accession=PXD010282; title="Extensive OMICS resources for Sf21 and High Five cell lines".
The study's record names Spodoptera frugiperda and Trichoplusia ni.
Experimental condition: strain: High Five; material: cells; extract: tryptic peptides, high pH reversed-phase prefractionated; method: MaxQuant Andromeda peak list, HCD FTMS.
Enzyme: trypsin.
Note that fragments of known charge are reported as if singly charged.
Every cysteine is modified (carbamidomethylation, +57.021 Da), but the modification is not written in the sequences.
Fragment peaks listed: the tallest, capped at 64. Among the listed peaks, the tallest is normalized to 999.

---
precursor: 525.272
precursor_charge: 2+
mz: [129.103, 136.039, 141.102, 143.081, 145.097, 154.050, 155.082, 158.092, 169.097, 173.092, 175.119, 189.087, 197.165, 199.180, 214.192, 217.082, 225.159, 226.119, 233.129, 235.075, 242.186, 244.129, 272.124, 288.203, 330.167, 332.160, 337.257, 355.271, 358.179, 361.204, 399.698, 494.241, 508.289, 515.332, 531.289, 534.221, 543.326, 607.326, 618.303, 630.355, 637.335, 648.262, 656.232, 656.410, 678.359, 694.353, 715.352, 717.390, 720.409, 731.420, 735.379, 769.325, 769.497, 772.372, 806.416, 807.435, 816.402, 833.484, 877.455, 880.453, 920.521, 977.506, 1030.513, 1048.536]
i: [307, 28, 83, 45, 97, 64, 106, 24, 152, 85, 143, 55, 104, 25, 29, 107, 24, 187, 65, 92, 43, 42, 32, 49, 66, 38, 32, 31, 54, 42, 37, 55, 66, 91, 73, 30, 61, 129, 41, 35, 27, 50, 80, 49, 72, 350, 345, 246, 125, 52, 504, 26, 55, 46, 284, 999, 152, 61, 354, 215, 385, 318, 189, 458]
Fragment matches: 145.097 (a2) | 155.082 (b2-H2O) | 158.092 (y1-NH3) | 173.092 (b2) | 175.119 (y1) | 226.119 (b3-H2O) | 244.129 (b3) | 288.203 (y2) | 531.289 (y4) | 678.359 (y5) | 735.379 (y6) | 806.416 (y7) | 877.455 (y8)
Call: ATAAGFNELR 0.99
Molecular formula: C45H72N14O15; Monoisotopic mass: 1048.5302 Da; Explained intensity: 24%; Bond coverage: 7 of 9; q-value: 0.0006